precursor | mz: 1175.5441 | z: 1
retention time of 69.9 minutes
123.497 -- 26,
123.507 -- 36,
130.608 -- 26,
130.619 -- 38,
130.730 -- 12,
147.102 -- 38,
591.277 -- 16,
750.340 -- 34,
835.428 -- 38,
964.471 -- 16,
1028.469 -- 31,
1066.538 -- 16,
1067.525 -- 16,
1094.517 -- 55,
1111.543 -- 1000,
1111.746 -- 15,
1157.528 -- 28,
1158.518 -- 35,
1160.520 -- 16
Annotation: 1111.54 (p-64), 1158.52 (p-17), 750.34 (b6), 1157.53 (p-18)
Plausible peptides:
1. REYTAEIM[Oxidation]F - low
Observed mass: 1174.537 Da

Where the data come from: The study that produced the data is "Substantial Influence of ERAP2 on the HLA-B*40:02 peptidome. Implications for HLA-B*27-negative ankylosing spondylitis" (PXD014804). This sample is of Homo sapiens origin. Was there a digestion step? No, the peptides were measured without protease treatment. How were the spectra acquired? On Q Exactive, using HCD.